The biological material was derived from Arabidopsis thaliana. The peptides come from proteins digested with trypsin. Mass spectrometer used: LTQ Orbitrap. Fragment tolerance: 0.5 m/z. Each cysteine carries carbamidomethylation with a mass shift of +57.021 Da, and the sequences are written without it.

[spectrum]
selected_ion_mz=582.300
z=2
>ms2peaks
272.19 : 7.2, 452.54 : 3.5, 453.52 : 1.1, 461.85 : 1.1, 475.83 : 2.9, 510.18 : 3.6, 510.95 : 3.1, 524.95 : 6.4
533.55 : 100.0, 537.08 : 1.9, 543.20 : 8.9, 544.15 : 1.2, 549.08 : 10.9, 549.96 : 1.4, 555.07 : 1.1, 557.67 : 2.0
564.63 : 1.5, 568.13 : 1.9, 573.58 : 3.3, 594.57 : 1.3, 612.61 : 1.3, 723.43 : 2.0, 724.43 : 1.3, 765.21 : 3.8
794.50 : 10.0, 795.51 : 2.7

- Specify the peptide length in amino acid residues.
  Peptide length = 9 residues.

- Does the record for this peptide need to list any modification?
  Yes, it is modified: phosphorylation on S7.

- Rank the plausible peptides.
  DRLINLS[Phospho]PR - near certain, 99%

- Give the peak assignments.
  475.83 y8-H3PO4++, 524.95 y8++, 533.55 parent-H3PO4++, 573.58 parent-H2O++, 794.50 b7-H3PO4 or y7-H3PO4

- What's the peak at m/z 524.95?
  The peak at m/z 524.95 is assigned to y8++, which represents the last 8 residues (RLINLSPR), charge 2+.

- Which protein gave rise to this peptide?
  Protein phosphatase 2C 70 (KAPP, P46014), residues 165 to 173; the same sequence is also encoded elsewhere (other genes: 3).

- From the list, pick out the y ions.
  y8.

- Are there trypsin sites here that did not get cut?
  The sequence shows 1: after R2.